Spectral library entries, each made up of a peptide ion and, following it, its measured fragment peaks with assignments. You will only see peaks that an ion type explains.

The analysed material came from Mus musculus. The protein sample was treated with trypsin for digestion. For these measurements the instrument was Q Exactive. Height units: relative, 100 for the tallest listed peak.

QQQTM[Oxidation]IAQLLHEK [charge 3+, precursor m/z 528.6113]
838.474:100.0 "y7";
413.213:88.4 "y3";
615.257:75.9 "b5-H2O";
129.102:72.7 "y1-H2O";
639.378:71.3 "y5";
767.438:68.1 "y6";
750.411:65.2 "y6-NH3";
526.298:63.2 "y4";
147.113:62.3 "y1";
240.098:58.1 "b2-NH3";
655.846:48.8 "y11-NH3++";
633.264:48.7 "b5";
110.071:41.0 "imm(H)";
951.568:37.3 "y8";
728.340:33.5 "b6-H2O";
799.377:30.4 "b7-H2O";
276.155:27.3 "y2"
Probability: 99%